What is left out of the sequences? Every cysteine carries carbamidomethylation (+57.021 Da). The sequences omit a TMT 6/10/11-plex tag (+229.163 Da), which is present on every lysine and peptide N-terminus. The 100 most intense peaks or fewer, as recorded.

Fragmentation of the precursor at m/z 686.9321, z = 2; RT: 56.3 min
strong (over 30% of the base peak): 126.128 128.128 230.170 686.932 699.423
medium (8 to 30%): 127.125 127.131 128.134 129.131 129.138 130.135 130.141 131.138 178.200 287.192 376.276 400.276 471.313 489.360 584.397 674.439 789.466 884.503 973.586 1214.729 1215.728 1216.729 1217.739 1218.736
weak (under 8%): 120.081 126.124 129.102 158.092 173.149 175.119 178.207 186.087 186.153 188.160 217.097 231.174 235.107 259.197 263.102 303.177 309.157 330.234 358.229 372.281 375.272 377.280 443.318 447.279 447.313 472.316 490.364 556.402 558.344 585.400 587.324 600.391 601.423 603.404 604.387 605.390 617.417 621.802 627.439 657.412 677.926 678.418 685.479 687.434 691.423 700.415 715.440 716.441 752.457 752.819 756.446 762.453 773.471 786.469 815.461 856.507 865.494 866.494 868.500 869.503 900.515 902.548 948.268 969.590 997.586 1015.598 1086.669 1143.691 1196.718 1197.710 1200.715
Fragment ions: 376.276 y1, 489.360 y2, 617.417 y3, 674.439 y4, 789.466 y5, 902.548 y6, 973.586 y7, 1086.669 y8, 287.192 b1, 400.276 b2, 471.313 b3, 584.397 b4, 699.423 b5, 756.446 b6, 884.503 b7, 997.586 b8, 600.391 y3-NH3, 657.412 y4-NH3, 259.197 a1, 372.281 a2, 443.318 a3, 556.402 a4, 856.507 a7, 969.590 a8, 677.926 prec-H2O++, 678.418 prec-NH3++, 686.932 prec++, 158.092 internal GQ-CO, 186.087 internal GQ, 230.170 cleaved tag, 126.124 tag reporter, 126.128 tag reporter, 127.125 tag reporter, 127.131 tag reporter, 128.128 tag reporter, 128.134 tag reporter, 129.131 tag reporter, 129.138 tag reporter, 130.135 tag reporter, 130.141 tag reporter, 131.138 tag reporter, 231.174 cleaved tag 13C, 377.280 y1 13C, 472.316 b3 13C, 490.364 y2 13C, 585.400 b4 13C, 687.434 prec++ 13C
Candidates:
1. GLALDGQLK (99%)
Modified residues: only the fixed ones
Theoretical neutral mass: 1371.8491 Da
Matched intensity: 76%
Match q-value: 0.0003
Order taken from the database: none

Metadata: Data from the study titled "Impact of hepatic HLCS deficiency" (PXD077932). Organism: Mus musculus. Sample details: run type: fraction series; material: liver; genotype: Hlcs floxed; time: 24 h fasted; tmt mix: eGFP-injected control and iCre-injected Hlcs liver knockout; fraction: 8. The proteins were cleaved with trypsin. The instrument in this experiment was Orbitrap Fusion Lumos; ions were fragmented by HCD.